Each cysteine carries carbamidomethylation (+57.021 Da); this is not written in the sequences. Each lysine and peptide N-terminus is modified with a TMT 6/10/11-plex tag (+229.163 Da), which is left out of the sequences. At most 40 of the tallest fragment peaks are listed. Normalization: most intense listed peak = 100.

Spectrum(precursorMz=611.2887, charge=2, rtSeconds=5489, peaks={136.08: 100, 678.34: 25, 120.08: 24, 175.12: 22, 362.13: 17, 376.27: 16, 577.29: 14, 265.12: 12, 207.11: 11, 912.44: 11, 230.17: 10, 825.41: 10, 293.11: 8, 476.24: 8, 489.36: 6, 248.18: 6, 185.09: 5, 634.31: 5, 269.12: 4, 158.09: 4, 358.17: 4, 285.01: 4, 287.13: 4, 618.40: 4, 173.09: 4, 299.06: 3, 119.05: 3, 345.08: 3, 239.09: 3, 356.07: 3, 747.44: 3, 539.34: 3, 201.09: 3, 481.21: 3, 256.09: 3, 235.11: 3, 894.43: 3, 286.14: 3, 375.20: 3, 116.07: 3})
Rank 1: S[+79.9663]FTTTAER (0.99)
Molecular formula: C46[13C]4H82N12[15N]O20P
Calculated mass: 1220.5641 Da
Precursor error: -1.0 ppm
Intensity explained: 33%
Peptide ends: one end was not made by the enzyme
Order not fixed by the main ion series: A6-E7
Peak identities: 120.08 [F immonium] | 158.09 [y1-NH3] | 175.12 [y1] | 230.17 [tag ion] | 287.13 [y2-NH3] | 358.17 [y3-NH3] | 375.20 [y3] | 476.24 [y4] | 577.29 [y5] | 678.34 [y6] | 825.41 [y7]

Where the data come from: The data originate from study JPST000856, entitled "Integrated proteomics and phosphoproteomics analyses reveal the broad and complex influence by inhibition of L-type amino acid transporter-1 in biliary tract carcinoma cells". Sample species: Homo sapiens. Sample details: strain: KKU-055; material: biliary tract cancer cells; extract: whole proteome. Proteins were proteolysed with trypsin. Source instrument: Q Exactive.